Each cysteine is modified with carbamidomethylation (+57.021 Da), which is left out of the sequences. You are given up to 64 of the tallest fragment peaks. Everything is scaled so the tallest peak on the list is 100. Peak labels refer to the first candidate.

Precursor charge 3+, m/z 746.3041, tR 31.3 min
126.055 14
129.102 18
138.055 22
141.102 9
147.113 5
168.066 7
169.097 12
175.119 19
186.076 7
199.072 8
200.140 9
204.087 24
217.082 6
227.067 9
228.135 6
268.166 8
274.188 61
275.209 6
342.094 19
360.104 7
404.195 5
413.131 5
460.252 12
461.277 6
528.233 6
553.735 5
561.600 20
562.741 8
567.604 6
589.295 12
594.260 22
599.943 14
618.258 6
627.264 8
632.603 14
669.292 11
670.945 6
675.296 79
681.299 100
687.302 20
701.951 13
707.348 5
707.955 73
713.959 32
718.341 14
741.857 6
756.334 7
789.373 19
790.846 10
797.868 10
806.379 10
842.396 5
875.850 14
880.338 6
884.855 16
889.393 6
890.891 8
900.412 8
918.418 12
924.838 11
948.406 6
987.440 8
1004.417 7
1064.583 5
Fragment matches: y1-H2O 129.102, a2 141.102, y1 147.113, b2 169.097, b3 268.166, y2 275.209, b7 2+ 404.195, y4 461.277, y18 3+ 713.959, b7-H2O 789.373
Rank 1: PAVIHECAEEDDS[Phospho]ENGEKK, probability 0.60

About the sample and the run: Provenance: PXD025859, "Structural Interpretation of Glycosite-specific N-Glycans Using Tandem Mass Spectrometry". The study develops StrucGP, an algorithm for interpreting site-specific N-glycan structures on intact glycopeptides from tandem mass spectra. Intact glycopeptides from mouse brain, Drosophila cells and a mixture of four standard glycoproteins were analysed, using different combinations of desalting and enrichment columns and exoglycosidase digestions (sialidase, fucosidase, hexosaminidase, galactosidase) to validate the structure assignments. The sample: organism: Mus musculus; material: brain; treatment: untreated; extract: MAX glycopeptide enrichment. The enzyme used for digestion was trypsin. Instrument and fragmentation method: Orbitrap Fusion Lumos, HCD.